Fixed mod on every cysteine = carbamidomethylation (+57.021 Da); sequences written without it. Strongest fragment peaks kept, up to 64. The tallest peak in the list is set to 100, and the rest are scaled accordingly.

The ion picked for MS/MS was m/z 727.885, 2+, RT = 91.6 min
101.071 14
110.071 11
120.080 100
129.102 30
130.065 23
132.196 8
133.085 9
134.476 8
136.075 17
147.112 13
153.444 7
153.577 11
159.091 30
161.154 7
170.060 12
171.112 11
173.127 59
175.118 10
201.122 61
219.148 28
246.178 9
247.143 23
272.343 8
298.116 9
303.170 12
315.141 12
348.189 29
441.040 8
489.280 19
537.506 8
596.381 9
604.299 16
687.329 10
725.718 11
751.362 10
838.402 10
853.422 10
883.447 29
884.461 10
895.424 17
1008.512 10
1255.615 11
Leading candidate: TVFVIGSFN(deam)GWVK
ID confidence: 99%
Competing matches: nothing close
Molecular formula: C71H103N15O18; Backbone bonds with an ion: 10 of 12; Organism: Nitrospira moscoviensis; Neutral mass: 1453.755 Da
Explained peaks:
ion	m/z
y1 +K	147.11
y2 +V	246.18
y4 +GW	489.28
y5 +N(deam)	604.30
y6 +F	751.36
y7 +S	838.40
y8 +G	895.42
y9 +I	1008.51
b2 +TV	201.12
b3 +F	348.19
y1-H2O	129.10
a2	173.13
internal IG	171.11
internal VF-CO	219.15
internal VF	247.14
immonium F	120.08
immonium W	159.09

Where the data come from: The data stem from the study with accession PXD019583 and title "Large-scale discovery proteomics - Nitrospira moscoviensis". Source species: Nitrospira moscoviensis. Sample details: run type: fraction series; strain: M-1; genome: NZ_CP011801.1; material: cells; medium: NOB mineral salts medium with nitrite; setting: membrane bioreactor, steady state; extract: soluble protein fraction, high pH reversed-phase fractionated; fraction: high pH fraction 7. Proteolysis: trypsin. These spectra were measured on Q Exactive.